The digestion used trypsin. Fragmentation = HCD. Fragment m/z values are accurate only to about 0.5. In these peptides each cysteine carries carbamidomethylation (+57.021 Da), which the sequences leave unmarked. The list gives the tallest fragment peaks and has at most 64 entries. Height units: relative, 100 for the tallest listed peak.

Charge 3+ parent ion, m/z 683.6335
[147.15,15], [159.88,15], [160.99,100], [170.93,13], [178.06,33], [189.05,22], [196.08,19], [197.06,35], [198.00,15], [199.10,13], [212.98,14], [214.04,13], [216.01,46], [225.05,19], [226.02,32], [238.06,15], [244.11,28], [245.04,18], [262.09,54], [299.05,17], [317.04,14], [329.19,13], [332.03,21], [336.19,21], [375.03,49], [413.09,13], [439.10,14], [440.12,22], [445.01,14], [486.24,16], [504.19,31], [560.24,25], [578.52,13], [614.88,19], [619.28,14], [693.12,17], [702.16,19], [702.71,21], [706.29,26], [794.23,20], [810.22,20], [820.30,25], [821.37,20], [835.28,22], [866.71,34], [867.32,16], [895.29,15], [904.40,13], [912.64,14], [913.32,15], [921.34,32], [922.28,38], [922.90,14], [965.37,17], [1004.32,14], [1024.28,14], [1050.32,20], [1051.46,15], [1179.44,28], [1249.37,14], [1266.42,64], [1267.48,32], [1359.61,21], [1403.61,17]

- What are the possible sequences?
  TSQLTDHSEETNSDELS(+27.99)K
Chance of being right: 0.90

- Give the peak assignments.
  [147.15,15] y1, [159.88,15] ?, [160.99,100] a2, [170.93,13] b2-H2O, [178.06,33] ?, [189.05,22] b2, [196.08,19] ?, [197.06,35] ?, [198.00,15] ?, [199.10,13] ?, [212.98,14] ?, [214.04,13] ?, [216.01,46] ?, [225.05,19] ?, [226.02,32] ?, [238.06,15] ?, [244.11,28] y2-H2O, [245.04,18] ?, [262.09,54] y2, [299.05,17] b3-H2O, [317.04,14] b3, [329.19,13] ?, [332.03,21] ?, [336.19,21] ?, [375.03,49] y3, [413.09,13] b4-NH3, [439.10,14] ?, [440.12,22] ?, [445.01,14] ?, [486.24,16] y4-H2O, [504.19,31] y4, [560.24,25] ?, [578.52,13] y15³⁺, [614.88,19] ?, [619.28,14] y5, [693.12,17] ?, [702.16,19] ?, [702.71,21] y12²⁺, [706.29,26] y6, [794.23,20] ?, [810.22,20] y14²⁺, [820.30,25] y7, [821.37,20] ?, [835.28,22] ?, [866.71,34] y15²⁺, [867.32,16] ?, [895.29,15] ?, [904.40,13] ?, [912.64,14] ?, [913.32,15] ?, [921.34,32] y8, [922.28,38] ?, [922.90,14] ?, [965.37,17] y17-H2O²⁺, [1004.32,14] ?, [1024.28,14] ?, [1050.32,20] y9, [1051.46,15] y9 isotope, [1179.44,28] y10, [1249.37,14] ?, [1266.42,64] y11, [1267.48,32] y11 isotope, [1359.61,21] ?, [1403.61,17] y12

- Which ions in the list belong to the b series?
  b2 and b3.

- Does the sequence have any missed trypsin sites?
  None were missed.

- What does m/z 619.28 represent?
  The signal at m/z 619.28 corresponds to y5, namely the last 5 residues (DELSK), charge 1+.